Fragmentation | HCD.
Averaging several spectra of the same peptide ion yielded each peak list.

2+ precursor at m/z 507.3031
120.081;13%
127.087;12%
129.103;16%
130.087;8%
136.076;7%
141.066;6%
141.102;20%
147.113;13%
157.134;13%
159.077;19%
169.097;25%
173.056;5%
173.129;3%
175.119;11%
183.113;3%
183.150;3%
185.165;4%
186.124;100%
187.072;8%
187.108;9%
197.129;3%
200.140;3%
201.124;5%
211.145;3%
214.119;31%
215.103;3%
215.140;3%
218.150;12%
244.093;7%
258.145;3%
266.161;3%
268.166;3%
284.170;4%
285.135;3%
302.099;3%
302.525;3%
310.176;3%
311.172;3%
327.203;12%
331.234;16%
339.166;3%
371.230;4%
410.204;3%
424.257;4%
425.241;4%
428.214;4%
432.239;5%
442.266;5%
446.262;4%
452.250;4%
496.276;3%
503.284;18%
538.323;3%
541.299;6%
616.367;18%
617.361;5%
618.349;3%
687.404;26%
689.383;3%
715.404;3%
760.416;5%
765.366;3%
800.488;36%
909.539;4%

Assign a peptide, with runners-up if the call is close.
NVLALGDLAK, very high

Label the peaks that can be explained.
186.124: a2 | 800.488: y8 | 214.119: b2 | 687.404: y7 | 616.367: y6 | 503.284: y5 | 331.234: y3 | 129.103: y1-H2O | 147.113: y1 | 327.203: b3 | 218.150: y2 | 130.087: y1-NH3 | 617.361: y6 isotope | 201.124: y2-NH3 | 173.056: internal GD | 446.262: y4 | 310.176: b3-NH3 | 200.140: y2-H2O